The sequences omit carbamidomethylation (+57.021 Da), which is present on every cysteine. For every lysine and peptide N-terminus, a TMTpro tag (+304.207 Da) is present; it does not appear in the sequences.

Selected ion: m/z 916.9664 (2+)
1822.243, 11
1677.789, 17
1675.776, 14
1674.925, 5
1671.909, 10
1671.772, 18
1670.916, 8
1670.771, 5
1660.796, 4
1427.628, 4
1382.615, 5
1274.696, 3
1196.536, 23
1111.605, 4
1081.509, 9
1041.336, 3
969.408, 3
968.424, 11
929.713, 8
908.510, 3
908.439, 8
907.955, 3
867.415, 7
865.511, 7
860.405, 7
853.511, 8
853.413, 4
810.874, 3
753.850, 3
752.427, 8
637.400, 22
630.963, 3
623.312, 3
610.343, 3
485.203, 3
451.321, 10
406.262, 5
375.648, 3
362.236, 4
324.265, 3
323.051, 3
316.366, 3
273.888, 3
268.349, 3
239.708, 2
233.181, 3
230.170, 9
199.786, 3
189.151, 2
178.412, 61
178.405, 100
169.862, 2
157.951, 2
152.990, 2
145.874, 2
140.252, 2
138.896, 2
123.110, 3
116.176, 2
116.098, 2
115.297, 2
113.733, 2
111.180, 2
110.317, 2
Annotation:
451.321,y(1) +K
637.400,y(2) +W
752.427,y(3) +D
865.511,y(4) +I
362.236,b(1) +G
623.312,b(3) +CT
968.424,b(6) +GCQ
1081.509,b(7) +I
1196.536,b(8) +D
1382.615,b(9) +W
907.955,p-H2O^2+
Suggested sequence: GCTGCQIDWK (very high, 99%)
Mods: only the fixed ones; Molecular formula: C66[13C]14H127N17[15N]4O23S2; Monoisotopic mass: 1831.9206 Da; Bond coverage: 6 of 9; Organism: Homo sapiens; Measured neutral mass: 1831.918 Da; Cleavage: one end was not made by the enzyme; Residues whose order the peaks leave open: C2-T3, G4-Q6

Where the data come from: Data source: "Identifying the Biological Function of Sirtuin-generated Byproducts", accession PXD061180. Species: Homo sapiens. The sample: strain: HCT116; material: cell lysate; extract: soluble fraction after 48-58 °C heat gradient; multiplexed treatments: water control, O-acetyl-ADP-ribose, ADP-ribose, nicotinamide, NAD, AMP (1 mM each). The peptides come from proteins digested with trypsin. Note that the data were acquired on Orbitrap Fusion Lumos with HCD fragmentation.